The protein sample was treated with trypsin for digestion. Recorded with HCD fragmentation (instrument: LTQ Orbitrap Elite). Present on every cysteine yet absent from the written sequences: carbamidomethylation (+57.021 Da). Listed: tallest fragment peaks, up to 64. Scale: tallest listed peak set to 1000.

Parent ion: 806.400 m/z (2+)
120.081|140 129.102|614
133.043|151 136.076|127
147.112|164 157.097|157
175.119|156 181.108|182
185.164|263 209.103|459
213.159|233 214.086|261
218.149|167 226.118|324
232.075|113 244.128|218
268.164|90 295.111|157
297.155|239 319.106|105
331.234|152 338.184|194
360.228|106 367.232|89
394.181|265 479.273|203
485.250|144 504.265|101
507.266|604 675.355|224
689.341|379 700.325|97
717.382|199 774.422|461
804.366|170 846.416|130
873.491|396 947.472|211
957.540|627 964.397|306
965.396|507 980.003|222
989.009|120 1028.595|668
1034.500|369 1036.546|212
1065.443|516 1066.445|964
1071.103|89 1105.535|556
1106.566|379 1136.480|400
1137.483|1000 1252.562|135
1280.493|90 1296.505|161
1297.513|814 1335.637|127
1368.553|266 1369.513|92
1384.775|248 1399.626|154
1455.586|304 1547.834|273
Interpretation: IVFM[Oxidation]ASTEGGVDIEK
Est. probability: 99%
Alternative assignments: none
Modifications: oxidation on M4 | Elemental formula: C70H114N16O25S | Matched intensity: 23% | Observed mass: 1610.785 Da | Stretches of unproven order: I1-V2, G9-V11, D12-E14
Peak annotations: {"120.081": "Imm-F", "129.102": "y1-H2O", "147.112": "y1", "185.164": "a2", "213.159": "b2", "360.228": "b3", "504.265": "y4", "507.266": "b4", "700.325": "y13++", "717.382": "y7", "846.416": "y8", "947.472": "y9", "1034.500": "y10", "1105.535": "y11", "1252.562": "y12", "1335.637": "y13-CH4SO", "1399.626": "y13"}
Probable second peptide in the scan: GVSACATCDGFFYR, charge 2, m/z 805.84; its peaks: b2 157.097, y1 175.119, b3 244.128, y2 338.184, y3 485.250, y5 689.341, y6 804.366, y7 964.397, y8 1065.443, y9 1136.480, y10 1296.505